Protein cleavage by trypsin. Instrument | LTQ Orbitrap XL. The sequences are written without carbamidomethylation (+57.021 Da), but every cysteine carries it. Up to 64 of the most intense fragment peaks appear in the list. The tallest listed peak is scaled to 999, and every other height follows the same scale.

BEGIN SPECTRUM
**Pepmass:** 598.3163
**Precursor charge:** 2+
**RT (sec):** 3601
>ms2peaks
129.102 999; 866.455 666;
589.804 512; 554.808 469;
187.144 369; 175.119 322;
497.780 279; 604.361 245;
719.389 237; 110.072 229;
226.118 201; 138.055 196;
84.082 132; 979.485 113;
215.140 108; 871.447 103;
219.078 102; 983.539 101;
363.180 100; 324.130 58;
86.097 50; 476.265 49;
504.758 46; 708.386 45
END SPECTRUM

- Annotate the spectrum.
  {"175.119": "y1 +R", "363.180": "y3 +GM", "476.265": "y4 +L", "604.361": "y5 +K", "719.389": "y6 +D", "866.455": "y7 +F", "497.780": "y8²⁺ +K", "589.804": "p-NH3²⁺", "84.082": "K-NH3 immonium", "86.097": "L/I immonium"}

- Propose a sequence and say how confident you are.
  1. SNKFDKLGMR	confident, 99%

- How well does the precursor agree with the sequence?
  We calculate m/z 598.3162, so the error is +0.1 ppm.

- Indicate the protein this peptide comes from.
  Isovaleryl-CoA dehydrogenase, mitochondrial (ivd, Q88FM5), residues 201 to 210.

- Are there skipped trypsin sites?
  2 left uncut: after K3 and K6.

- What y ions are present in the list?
  y1, y3, y4, y5, y6, y7 and y8.